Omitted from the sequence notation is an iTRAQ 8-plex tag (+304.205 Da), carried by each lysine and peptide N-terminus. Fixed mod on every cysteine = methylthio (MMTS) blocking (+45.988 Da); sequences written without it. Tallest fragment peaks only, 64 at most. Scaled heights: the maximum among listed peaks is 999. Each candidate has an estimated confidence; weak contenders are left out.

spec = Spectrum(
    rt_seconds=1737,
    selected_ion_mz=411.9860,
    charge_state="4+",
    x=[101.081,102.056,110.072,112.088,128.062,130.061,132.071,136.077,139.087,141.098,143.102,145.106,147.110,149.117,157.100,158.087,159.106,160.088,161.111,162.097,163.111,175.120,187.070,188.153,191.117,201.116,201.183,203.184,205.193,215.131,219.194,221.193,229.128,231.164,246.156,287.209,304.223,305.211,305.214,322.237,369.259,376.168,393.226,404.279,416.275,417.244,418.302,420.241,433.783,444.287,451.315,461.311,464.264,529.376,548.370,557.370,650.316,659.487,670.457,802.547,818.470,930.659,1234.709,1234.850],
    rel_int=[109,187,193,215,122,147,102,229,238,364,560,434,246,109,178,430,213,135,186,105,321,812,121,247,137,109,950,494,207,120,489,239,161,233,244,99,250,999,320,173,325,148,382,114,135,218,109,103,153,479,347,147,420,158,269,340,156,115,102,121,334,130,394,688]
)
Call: KEEGEAFAR (secure, 99%)
Chemical formula: C58[13C]14H117N19[15N]2O22; Error: +3.4 ppm; Explained intensity: 22%; Neutral mass: 1643.915 Da
Fragment annotation:
- 175.120: y1
- 464.264: y4
- 1234.709: b6-H2O
- 393.226: y3
- 369.259: b1++
- 305.214: tag ion
- 246.156: y2
- 112.088: R-NH3 immonium
- 102.056: E immonium
- 229.128: y2-NH3
- 650.316: y6
- 433.783: b2++

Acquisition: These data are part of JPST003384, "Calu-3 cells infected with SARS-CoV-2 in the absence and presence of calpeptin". The analysed material came from Homo sapiens. Conditions of this sample: strain: Calu-3; material: cells. The protease here was trypsin. The experiment used TripleTOF 5600 as its mass spectrometer.